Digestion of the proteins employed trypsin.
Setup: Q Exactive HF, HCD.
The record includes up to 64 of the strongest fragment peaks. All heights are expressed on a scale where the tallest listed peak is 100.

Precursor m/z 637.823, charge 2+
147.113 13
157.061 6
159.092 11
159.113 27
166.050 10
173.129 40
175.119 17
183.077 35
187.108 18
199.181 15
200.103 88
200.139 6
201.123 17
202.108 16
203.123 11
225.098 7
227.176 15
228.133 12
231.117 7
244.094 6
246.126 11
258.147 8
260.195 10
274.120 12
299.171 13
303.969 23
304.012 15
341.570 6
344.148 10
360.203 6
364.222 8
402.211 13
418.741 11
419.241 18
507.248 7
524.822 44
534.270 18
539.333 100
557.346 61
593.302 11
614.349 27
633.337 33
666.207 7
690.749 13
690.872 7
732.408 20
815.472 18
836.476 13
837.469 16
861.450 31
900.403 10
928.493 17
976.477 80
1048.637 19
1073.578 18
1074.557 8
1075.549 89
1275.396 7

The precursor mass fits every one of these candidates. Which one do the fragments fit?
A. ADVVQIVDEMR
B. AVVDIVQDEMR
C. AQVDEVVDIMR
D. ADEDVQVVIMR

C, that is, AQVDEVVDIMR. Matched ions (b and y): 1 for A, 1 for B, 10 for C and 2 for D.

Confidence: 99%
Fragment matches: y9 = 1075.549; b2 = 200.103; y8 = 976.477; b2-NH3 = 183.077; y5 = 633.337; y7 = 861.450; y6 = 732.408; y4 = 534.270; y3 = 419.241; y1 = 175.119; b3 = 299.171; y10-H2O 2+ = 593.302